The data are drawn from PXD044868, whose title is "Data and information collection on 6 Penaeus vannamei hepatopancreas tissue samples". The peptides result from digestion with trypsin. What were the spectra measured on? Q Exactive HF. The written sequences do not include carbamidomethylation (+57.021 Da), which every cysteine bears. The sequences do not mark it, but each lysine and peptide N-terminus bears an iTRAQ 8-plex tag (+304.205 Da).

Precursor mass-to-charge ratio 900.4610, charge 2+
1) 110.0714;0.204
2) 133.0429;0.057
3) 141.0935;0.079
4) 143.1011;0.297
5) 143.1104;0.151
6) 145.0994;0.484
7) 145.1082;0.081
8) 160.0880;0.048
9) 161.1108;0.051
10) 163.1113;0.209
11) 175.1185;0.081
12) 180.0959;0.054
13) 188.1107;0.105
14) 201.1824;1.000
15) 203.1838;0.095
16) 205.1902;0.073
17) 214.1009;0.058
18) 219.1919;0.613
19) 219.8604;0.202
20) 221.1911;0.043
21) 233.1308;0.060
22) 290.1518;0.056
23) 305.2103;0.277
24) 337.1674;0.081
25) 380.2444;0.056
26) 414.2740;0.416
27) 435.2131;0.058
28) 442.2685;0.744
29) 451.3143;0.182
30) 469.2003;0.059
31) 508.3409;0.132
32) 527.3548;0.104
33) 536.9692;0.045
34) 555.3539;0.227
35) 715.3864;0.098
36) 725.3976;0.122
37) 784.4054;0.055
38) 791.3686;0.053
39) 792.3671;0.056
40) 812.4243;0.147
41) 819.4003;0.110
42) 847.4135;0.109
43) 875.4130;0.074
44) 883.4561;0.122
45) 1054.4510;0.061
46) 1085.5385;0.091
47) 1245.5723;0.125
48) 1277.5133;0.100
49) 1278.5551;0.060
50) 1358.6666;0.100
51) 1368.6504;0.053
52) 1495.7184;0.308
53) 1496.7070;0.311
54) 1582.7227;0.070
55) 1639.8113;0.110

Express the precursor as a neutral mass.
1798.907 Da, where the mass equals 2 times (m/z − 1.00728).

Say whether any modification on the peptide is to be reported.
No reportable modification.

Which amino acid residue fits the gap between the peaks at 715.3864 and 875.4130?
Peak-to-peak difference 160.0266; matches cysteine (C) with carbamidomethylation, residue mass 160.0306.

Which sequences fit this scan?
HLCCLSGCGK
ID confidence: 99%
Other contenders: -

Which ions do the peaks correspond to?
110.0714,H immonium
133.0429,C(cam) immonium
305.2103,intact tag
414.2740,a1
442.2685,b1
451.3143,y1
508.3409,y2
527.3548,a2
555.3539,b2
715.3864,b3
725.3976,y4
812.4243,y5
875.4130,b4
1085.5385,y7
1245.5723,y8
1358.6666,y9

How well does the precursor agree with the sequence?
A theoretical m/z of 900.4624 puts the error at -1.5 ppm.

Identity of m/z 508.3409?
Assignment for m/z 508.3409: y2, i.e. the last 2 residues (GK), charge 1+.